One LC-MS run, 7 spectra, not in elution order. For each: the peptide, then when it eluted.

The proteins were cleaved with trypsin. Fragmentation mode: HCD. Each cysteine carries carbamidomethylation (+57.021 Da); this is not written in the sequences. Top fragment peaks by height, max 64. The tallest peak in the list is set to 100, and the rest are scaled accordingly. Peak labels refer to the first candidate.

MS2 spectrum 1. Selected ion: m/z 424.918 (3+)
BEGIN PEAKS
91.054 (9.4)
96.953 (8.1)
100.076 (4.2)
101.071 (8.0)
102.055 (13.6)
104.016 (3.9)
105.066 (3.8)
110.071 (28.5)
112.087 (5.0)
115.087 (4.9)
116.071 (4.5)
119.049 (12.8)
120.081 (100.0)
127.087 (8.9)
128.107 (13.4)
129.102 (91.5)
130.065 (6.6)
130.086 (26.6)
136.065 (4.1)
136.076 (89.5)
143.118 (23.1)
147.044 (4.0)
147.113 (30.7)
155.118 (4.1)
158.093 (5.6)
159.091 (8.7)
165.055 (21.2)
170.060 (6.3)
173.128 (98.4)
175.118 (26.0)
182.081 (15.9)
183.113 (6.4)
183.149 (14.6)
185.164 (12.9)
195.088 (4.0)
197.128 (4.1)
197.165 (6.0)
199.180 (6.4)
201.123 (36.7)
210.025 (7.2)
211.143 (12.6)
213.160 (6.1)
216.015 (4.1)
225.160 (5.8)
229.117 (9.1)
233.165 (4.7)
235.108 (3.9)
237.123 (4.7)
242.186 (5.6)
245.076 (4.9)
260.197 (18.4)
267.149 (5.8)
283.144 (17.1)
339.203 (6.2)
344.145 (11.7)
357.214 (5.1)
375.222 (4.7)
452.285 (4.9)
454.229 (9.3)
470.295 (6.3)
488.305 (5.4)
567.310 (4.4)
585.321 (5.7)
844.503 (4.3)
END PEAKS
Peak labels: 147.113 = y1 | 260.197 = y2 | 375.222 = y3 | 488.305 = y4 | 844.503 = y7 | 201.123 = b2 | 129.102 = y1-H2O | 130.086 = y1-NH3 | 242.186 = y2-H2O | 357.214 = y3-H2O | 470.295 = y4-H2O | 183.113 = b2-H2O | 173.128 = a2 | 344.145 = int(VED) | 102.055 = immonium E
Best candidate: SIVEDLKIDLK
Confidence: near certain, 99%
Retention time: 45.7 min

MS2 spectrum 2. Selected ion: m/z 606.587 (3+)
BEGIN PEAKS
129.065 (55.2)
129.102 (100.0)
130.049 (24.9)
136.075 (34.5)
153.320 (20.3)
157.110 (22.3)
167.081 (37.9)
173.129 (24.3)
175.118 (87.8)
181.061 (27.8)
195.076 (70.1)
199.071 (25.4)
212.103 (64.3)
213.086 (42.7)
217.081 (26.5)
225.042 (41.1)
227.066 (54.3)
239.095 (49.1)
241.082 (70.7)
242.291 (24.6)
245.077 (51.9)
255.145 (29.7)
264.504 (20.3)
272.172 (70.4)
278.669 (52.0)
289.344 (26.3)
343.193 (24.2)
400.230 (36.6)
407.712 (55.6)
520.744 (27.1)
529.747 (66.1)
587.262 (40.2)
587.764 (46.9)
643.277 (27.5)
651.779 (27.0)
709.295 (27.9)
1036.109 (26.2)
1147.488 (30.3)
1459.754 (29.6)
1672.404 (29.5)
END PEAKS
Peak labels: 175.118 = y1 | 272.172 = y2 | 400.230 = y3 | 278.669 = y4++ | 343.193 = y5++ | 407.712 = y6++ | 529.747 = y8++ | 587.262 = y9++ | 651.779 = y10++ | 157.110 = y1-H2O | 255.145 = y2-NH3 | 520.744 = y8-H2O++ | 241.082 = b2-NH3 | 587.764 = y9++ isotope
Best candidate: QEEEEDEDEERQPR
Confidence: near certain, 99%
Retention time: 12.3 min

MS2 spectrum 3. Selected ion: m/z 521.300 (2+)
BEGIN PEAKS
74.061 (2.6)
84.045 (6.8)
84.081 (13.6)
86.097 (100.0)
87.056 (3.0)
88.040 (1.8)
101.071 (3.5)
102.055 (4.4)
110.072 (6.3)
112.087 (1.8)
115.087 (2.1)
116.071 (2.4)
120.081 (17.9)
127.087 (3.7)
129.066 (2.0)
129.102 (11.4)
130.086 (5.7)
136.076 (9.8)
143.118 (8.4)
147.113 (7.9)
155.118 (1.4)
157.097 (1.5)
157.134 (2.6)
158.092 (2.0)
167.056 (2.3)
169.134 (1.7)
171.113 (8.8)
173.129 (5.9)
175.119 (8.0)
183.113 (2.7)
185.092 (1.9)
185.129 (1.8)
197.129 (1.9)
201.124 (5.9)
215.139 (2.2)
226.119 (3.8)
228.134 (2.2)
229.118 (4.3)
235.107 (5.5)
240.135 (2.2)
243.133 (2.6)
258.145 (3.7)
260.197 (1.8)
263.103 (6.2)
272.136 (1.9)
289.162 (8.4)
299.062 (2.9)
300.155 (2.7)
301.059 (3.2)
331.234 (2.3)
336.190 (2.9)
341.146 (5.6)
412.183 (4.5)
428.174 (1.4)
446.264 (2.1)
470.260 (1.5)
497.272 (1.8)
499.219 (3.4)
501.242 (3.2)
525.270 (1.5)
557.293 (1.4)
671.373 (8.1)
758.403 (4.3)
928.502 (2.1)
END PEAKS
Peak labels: 147.113 = y1 | 260.197 = y2 | 331.234 = y3 | 446.264 = y4 | 671.373 = y6 | 336.190 = y6++ | 758.403 = y7 | 928.502 = y9 | 171.113 = b2 | 129.102 = y1-H2O | 130.086 = y1-NH3 | 557.293 = y5-NH3 | 143.118 = a2 | 157.097 = int(SP-CO) | 157.134 = int(AL-CO) | 173.129 = int(LS-CO) | 183.113 = int(LS-H2O) | 185.092 = int(SP) | 185.129 = int(AL) | 201.124 = int(LS) | 226.119 = int(PQ) | 240.135 = int(GLS-H2O) | 258.145 = int(GLS) | 300.155 = int(DAL) | 341.146 = int(PQD) | 412.183 = int(PQDA) | 525.270 = int(PQDAL) | 84.045 = immonium Q-NH3 | 84.081 = immonium K-NH3 | 86.097 = immonium L/I | 88.040 = immonium D | 101.071 = immonium Q
Best candidate: LGLSPQDALK
Confidence: near certain, 99%
Retention time: 31.4 min

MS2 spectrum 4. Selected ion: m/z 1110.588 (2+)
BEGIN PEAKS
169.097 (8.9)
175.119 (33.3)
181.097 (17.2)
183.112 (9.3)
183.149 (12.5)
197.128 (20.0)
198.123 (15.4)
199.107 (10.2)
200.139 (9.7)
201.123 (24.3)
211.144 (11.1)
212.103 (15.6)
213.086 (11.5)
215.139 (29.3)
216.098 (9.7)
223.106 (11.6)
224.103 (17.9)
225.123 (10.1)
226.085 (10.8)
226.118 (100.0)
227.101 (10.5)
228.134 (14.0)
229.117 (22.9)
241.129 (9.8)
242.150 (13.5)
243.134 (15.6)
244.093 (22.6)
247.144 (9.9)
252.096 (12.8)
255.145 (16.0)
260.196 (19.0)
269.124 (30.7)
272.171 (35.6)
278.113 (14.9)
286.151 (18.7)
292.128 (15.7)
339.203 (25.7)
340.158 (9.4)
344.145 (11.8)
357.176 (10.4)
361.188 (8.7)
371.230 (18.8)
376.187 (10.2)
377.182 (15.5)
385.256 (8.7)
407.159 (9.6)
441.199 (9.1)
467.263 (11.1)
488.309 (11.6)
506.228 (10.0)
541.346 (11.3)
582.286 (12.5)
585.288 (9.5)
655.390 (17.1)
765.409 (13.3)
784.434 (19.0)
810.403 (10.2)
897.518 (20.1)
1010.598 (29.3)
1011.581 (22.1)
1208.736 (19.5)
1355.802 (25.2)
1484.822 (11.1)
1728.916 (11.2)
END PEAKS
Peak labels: 175.119 = y1 | 272.171 = y2 | 385.256 = y3 | 541.346 = y5 | 655.390 = y6 | 784.434 = y7 | 897.518 = y8 | 1010.598 = y9 | 1208.736 = y11 | 1355.802 = y12 | 1728.916 = y15 | 201.123 = b2 | 255.145 = y2-NH3 | 183.112 = b2-H2O | 357.176 = int(LEN) | 376.187 = int(EFV) | 407.159 = int(YQD)
Best candidate: LSYQDEEFVVLLENGVIPR
Confidence: very likely, 90%
Retention time: 71.5 min

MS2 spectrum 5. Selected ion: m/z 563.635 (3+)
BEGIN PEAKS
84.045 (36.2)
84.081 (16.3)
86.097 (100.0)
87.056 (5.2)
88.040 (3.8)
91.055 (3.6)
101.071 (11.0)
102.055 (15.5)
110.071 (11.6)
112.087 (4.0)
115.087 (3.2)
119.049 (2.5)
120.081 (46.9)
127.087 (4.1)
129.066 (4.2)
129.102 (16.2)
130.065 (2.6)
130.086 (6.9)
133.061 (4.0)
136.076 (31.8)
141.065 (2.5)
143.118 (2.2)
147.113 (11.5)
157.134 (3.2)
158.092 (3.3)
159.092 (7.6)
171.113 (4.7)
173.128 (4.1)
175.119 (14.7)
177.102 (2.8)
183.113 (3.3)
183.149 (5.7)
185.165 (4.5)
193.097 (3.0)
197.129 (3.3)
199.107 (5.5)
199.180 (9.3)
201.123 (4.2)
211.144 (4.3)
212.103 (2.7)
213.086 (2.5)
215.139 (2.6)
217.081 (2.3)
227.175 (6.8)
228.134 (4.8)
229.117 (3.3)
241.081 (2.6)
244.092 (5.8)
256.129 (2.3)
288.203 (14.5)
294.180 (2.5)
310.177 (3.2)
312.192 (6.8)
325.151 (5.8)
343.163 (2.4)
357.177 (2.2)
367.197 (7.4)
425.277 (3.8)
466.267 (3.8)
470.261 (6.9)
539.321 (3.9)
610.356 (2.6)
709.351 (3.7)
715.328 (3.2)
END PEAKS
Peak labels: 147.113 = y1 | 310.177 = y2 | 367.197 = y3 | 466.267 = y4 | 709.351 = y6 | 199.107 = b2 | 312.192 = b3 | 425.277 = b4 | 539.321 = b5 | 610.356 = b6 | 129.102 = y1-H2O | 130.086 = y1-NH3 | 294.180 = b3-H2O | 171.113 = a2 | 343.163 = int(DQV) | 357.177 = int(LDQ) | 84.045 = immonium E-H2O | 84.081 = immonium K-NH3 | 86.097 = immonium L/I | 87.056 = immonium N | 88.040 = immonium D | 101.071 = immonium Q | 102.055 = immonium E | 136.076 = immonium Y
Best candidate: TPILNAQELDQVGYK
Confidence: near certain, 99%
Retention time: 46.3 min

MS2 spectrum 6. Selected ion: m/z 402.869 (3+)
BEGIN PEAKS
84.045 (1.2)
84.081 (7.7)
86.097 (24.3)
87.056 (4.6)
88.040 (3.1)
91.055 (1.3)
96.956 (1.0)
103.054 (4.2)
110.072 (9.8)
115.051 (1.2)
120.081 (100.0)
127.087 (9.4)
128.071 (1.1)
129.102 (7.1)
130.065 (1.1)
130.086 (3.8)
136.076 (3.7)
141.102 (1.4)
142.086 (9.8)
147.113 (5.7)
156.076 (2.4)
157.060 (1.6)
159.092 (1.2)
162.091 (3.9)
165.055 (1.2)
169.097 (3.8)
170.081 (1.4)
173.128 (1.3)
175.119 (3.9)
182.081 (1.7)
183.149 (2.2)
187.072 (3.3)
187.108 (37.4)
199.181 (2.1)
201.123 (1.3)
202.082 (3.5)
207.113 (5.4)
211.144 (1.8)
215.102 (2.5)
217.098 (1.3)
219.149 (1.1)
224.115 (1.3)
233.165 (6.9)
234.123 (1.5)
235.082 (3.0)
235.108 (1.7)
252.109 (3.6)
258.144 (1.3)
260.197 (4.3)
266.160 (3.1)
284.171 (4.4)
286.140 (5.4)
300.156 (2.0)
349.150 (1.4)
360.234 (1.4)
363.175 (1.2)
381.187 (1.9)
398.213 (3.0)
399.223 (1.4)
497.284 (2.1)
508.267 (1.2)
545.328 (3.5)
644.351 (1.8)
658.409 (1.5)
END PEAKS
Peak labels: 147.113 = y1 | 284.171 = y2 | 398.213 = y3 | 497.284 = y4 | 644.351 = y5 | 215.102 = b2 | 129.102 = y1-H2O | 130.086 = y1-NH3 | 266.160 = y2-H2O | 381.187 = y3-NH3 | 88.040 = a1 | 187.108 = a2 | 202.082 = int(SN) | 207.113 = int(FS-CO) | 217.098 = int(FS-H2O) | 224.115 = int(NH-CO) | 235.108 = int(FS) | 252.109 = int(NH) | 349.150 = int(FSN) | 84.081 = immonium K-NH3 | 87.056 = immonium N | 110.072 = immonium H | 120.081 = immonium F
Best candidate: DVFSNFVNHK
Confidence: near certain, 99%
Retention time: 37.1 min

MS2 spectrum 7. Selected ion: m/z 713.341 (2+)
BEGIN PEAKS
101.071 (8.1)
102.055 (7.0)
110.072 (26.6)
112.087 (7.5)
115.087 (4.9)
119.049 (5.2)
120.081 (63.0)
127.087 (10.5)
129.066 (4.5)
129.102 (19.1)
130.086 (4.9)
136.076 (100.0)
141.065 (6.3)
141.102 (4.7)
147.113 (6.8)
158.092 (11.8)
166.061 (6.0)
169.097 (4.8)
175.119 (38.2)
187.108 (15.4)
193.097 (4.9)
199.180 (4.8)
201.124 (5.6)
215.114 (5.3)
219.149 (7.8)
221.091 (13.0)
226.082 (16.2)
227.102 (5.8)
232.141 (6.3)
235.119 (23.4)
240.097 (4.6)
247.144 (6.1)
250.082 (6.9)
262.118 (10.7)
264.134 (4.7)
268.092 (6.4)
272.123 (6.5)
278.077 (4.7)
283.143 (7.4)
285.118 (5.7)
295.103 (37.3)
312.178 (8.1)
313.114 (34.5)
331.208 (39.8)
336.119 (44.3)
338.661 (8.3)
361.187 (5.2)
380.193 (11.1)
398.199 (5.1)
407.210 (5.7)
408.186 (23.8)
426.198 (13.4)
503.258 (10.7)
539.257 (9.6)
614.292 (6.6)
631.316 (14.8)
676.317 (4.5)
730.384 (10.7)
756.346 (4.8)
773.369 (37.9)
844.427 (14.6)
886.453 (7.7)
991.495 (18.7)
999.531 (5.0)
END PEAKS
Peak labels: 175.119 = y1 | 232.141 = y2 | 331.208 = y3 | 503.258 = y5 | 631.316 = y6 | 730.384 = y7 | 844.427 = y8 | 991.495 = y9 | 221.091 = b2 | 336.119 = b3 | 158.092 = y1-NH3 | 215.114 = y2-NH3 | 614.292 = y6-NH3 | 193.097 = a2 | 219.149 = int(VF-CO) | 247.144 = int(VF) | 262.118 = int(FN) | 272.123 = int(GDV) | 361.187 = int(VFN) | 101.071 = immonium Q | 112.087 = immonium R-NH3 | 120.081 = immonium F | 136.076 = immonium Y
Best candidate: YGDVFNVQGDVGR
Confidence: near certain, 99%
Retention time: 39.9 min